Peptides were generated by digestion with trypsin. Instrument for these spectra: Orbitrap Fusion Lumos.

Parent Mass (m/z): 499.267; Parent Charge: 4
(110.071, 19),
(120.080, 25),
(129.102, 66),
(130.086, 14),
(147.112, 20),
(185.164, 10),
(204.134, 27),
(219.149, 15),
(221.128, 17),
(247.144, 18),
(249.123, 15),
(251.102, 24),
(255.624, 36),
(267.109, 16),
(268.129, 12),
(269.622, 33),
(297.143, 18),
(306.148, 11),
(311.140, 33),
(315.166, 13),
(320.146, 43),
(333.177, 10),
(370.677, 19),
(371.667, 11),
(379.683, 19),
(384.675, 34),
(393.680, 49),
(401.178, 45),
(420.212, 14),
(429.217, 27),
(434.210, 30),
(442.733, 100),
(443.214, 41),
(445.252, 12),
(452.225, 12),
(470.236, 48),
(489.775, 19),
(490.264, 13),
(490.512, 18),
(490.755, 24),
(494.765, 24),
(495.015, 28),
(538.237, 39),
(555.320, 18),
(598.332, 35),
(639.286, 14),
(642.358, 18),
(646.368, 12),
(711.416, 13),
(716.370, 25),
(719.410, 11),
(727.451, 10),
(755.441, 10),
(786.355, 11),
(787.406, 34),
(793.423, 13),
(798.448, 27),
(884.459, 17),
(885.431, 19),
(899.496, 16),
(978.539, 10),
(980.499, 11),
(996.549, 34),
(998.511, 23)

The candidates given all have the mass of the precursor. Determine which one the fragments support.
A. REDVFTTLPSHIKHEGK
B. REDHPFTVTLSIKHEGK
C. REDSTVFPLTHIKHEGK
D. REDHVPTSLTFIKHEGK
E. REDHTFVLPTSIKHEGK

REDHTFVLPTSIKHEGK, choice E. Matched fragment ions of the b and y series: 7 for A, 10 for B, 7 for C, 9 for D and 20 for E.

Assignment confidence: secure
Fragment ions: 147.112: y1, 204.134: y2, 333.177: y3, 470.236: y4, 598.332: y5, 711.416: y6, 798.448: y7, 899.496: y8, 996.549: y9, 555.320: y10(2+), 401.178: b3, 538.237: b4, 269.622: b4(2+), 639.286: b5, 320.146: b5(2+), 786.355: b6, 393.680: b6(2+), 885.431: b7, 443.214: b7(2+), 998.511: b8, 129.102: y1-H2O, 130.086: y1-NH3, 315.166: y3-H2O, 452.225: y4-H2O, 978.539: y9-H2O, 489.775: y9-H2O(2+), 490.264: y9-NH3(2+), 311.140: b5-H2O(2+), 384.675: b6-H2O(2+), 434.210: b7-H2O(2+), 980.499: b8-H2O, 490.755: b8-H2O(2+), 494.765: precursor-H2O(4+), 495.015: precursor-NH3(4+), 219.149: FV-CO internal, 221.128: TF-CO internal, 247.144: FV internal, 249.123: TF internal, 267.109: HE internal, 110.071: Imm-H, 120.080: Imm-F